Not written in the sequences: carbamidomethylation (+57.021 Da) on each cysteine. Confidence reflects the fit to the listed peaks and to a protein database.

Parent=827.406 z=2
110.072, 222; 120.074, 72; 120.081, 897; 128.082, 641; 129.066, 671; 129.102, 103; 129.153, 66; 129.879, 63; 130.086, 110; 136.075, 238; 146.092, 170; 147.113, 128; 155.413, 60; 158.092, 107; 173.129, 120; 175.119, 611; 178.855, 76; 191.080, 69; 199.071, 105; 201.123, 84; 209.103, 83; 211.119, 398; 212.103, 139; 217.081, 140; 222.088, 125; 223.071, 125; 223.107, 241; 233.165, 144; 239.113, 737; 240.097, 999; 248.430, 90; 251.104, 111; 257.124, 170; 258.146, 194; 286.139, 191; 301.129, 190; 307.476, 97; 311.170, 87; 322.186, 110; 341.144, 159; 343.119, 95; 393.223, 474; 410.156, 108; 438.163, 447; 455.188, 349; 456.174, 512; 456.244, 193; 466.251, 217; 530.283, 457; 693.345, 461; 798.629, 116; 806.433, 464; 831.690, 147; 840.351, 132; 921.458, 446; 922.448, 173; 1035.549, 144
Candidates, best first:
#1 QQTDFLDIYHAFR, 99%
Modifications: none
Monoisotopic mass: 1652.7947 Da
Bonds covered: 8 of 12
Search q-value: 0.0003
From protein: LETM1 domain-containing protein 1 (LETMD1, Q6P1Q0)
Position in protein: 175-187
Measured neutral mass: 1652.797 Da
Peaks accounted for:
- 240.097: b2-NH3
- 120.081: F immonium
- 239.113: b2-H2O
- 175.119: y1
- 456.174: b4-NH3
- 393.223: y3
- 806.433: y6
- 693.345: y5
- 530.283: y4
- 921.458: y7
- 455.188: b4-H2O
- 136.075: Y immonium
- 110.072: H immonium
- 301.129: internal-YH
- 257.124: b2
- 341.144: b3-NH3
- 217.081: internal-TD
- 322.186: y2
- 158.092: y1-NH3
- 199.071: internal-TD-H2O
- 209.103: internal-HA

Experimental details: The specimen is from Homo sapiens. Protease used: trypsin. The spectra come from Q Exactive, and fragmentation was by HCD.